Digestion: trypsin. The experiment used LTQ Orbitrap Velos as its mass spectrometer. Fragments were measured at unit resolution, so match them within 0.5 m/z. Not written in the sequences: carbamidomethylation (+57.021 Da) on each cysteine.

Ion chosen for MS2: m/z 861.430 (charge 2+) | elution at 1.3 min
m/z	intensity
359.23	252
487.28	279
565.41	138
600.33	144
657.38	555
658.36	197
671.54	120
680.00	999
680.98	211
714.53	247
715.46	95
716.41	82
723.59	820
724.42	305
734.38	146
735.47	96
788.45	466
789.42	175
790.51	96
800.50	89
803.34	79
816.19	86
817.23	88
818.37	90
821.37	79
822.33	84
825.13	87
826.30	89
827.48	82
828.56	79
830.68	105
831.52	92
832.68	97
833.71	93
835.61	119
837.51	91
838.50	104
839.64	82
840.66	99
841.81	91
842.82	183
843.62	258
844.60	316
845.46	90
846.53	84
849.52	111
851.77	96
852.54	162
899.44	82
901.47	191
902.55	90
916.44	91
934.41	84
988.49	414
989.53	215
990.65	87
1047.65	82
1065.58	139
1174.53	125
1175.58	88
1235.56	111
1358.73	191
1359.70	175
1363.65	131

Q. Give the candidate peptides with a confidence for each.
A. YLSPSWSIMGIQSPR
Confidence in the match: confident, 99%

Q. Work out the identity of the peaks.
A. y3 359.23 | y4 487.28 | y5 600.33 | y6 657.38 | y6 isotope 658.36 | y12++ 680.00 | y13++ 723.59 | b6 734.38 | y7 788.45 | y7 isotope 789.42 | b7-H2O 803.34 | b7 821.37 | parent-H2O++ 852.54 | y8 901.47 | y8 isotope 902.55 | b8-H2O 916.44 | b8 934.41 | y9 988.49 | y9 isotope 989.53 | b9 1065.58 | y10 1174.53 | y10 isotope 1175.58 | b11 1235.56 | y12 1358.73 | y12 isotope 1359.70 | b12 1363.65

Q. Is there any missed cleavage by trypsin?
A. It has none.

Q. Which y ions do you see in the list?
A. y3, y4, y5, y6, y7, y8, y9, y10, y12 and y13.

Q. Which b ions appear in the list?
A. b6, b7, b8, b9, b11 and b12.